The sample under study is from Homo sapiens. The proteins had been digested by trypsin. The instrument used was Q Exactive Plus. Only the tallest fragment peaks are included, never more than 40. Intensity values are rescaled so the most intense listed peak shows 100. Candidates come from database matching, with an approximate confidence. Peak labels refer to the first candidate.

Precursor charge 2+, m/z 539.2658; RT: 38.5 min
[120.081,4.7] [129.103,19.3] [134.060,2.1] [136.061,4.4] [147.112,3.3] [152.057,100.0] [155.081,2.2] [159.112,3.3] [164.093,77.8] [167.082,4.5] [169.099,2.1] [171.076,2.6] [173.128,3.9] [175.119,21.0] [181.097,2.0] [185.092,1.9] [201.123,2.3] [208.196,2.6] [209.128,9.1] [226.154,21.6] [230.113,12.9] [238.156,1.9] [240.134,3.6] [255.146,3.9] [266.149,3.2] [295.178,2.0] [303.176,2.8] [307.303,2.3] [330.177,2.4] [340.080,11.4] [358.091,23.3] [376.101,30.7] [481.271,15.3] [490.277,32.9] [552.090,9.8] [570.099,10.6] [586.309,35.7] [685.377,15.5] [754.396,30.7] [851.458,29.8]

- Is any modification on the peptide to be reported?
  Yes. To be listed: phosphorylation on S3.

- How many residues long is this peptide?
  8 residues in total.

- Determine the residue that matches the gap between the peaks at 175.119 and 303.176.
  gap=128.057; residue=glutamine (Q); residue mass=128.059

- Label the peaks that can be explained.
  175.119: y1 +R; 303.176: y2 +Q; 586.309: y4 +PW; 685.377: y5 +V; 226.154: b2 +KP; 754.396: y6-H3PO4; 851.458: y7-H3PO4; 209.128: b2-NH3; 295.178: b3-H3PO4; 490.277: p-H3PO4++

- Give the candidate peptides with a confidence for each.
  KPS(ph)VPWQR (prob. 0.99)

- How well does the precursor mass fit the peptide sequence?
  A theoretical m/z of 539.2657 puts the error at +0.2 ppm.

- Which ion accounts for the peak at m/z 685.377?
  Assignment for m/z 685.377: y5, i.e. the last 5 residues (VPWQR), charge 1+.